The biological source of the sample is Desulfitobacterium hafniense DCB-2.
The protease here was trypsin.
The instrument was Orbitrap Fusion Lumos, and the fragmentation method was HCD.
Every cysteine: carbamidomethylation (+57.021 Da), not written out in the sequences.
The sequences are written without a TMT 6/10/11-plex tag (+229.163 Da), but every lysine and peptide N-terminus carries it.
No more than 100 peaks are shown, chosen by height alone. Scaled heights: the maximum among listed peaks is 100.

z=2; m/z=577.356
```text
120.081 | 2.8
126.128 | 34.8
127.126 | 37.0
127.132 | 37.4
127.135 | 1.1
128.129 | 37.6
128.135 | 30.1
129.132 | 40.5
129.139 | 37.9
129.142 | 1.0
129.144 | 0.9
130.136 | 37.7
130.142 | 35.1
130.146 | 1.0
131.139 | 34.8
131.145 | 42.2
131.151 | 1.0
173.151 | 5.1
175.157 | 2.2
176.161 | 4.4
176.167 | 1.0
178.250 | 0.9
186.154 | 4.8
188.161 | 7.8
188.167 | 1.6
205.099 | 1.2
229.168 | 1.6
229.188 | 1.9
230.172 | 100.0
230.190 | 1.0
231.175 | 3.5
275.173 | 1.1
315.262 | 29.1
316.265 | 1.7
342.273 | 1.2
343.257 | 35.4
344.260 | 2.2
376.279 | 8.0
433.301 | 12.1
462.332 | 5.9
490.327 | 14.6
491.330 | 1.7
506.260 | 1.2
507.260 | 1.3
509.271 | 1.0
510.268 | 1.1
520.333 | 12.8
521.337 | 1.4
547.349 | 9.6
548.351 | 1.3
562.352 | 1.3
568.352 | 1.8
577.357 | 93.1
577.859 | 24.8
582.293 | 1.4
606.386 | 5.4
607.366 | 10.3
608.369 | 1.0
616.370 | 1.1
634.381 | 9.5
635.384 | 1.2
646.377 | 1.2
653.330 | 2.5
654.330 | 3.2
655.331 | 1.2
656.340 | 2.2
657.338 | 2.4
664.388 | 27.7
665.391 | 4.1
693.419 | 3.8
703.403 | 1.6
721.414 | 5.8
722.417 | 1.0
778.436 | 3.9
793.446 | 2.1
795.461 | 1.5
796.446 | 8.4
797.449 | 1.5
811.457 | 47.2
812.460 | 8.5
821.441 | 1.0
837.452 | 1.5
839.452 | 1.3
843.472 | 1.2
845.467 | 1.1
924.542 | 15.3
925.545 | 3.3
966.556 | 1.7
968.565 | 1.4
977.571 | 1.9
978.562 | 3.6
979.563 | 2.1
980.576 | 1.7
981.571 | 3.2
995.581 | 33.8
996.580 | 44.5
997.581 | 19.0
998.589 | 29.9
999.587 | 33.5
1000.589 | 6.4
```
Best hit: LFGSSGK
How sure: very high, 99%
Intensity explained: 77% | Cleavages seen: 6 of 6 | Source protein: Fructose-1,6-bisphosphate aldolase, class II (Dhaf_4839, B8FZ82) | Location: 277-283 | Neutral mass: 1152.697 Da | Residues the ladder does not order: none
Fragment ions: 120.081 immonium F, 126.128 reporter ion, 127.126 reporter ion, 127.132 reporter ion, 127.135 reporter ion, 128.129 reporter ion, 128.135 reporter ion, 129.132 reporter ion, 129.139 reporter ion, 129.142 reporter ion, 129.144 reporter ion, 130.136 reporter ion, 130.142 reporter ion, 130.146 reporter ion, 131.139 reporter ion, 131.145 reporter ion, 131.151 reporter ion, 205.099 internal FG, 230.172 intact tag, 231.175 intact tag isotope, 315.262 a1, 316.265 a1 isotope, 343.257 b1, 344.260 b1 isotope, 376.279 y1, 433.301 y2, 462.332 a2, 490.327 b2, 491.330 b2 isotope, 520.333 y3, 521.337 y3 isotope, 547.349 b3, 548.351 b3 isotope, 568.352 p-H2O^2, 577.357 p^2, 577.859 p^2 isotope, 606.386 a4, 607.366 y4, 608.369 y4 isotope, 616.370 b4-H2O, 634.381 b4, 635.384 b4 isotope, 646.377 y5-H2O, 664.388 y5, 665.391 y5 isotope, 693.419 a5, 703.403 b5-H2O, 721.414 b5, 722.417 b5 isotope, 778.436 b6, 793.446 y6-H2O, 811.457 y6, 812.460 y6 isotope